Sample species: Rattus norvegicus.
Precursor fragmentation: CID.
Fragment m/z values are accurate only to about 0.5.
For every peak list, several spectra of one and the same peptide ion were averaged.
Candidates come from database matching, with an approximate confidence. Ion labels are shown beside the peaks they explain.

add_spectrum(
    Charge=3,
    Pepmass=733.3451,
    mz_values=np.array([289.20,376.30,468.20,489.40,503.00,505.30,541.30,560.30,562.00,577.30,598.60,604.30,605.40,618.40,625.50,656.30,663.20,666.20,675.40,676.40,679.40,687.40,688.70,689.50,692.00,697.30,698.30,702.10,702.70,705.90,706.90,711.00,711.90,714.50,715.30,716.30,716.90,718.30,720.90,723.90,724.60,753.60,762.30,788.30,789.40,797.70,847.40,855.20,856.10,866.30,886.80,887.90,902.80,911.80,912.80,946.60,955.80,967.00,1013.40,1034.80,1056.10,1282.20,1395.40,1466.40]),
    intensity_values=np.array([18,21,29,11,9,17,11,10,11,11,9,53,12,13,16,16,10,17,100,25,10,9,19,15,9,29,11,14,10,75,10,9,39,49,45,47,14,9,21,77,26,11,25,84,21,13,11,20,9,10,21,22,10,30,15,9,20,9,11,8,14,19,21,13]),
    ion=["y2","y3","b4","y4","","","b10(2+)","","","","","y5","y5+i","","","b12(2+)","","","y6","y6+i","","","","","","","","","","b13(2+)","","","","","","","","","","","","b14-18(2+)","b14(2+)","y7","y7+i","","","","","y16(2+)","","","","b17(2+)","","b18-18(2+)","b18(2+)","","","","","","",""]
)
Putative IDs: {"KPELPDGDNDDDVIADISNR": "very strong"}
Elemental formula: C90H144N26O38 | Calculated mass: 2197.0135 Da | Stretches of unproven order: K1-L4, P5-D10, N19-R20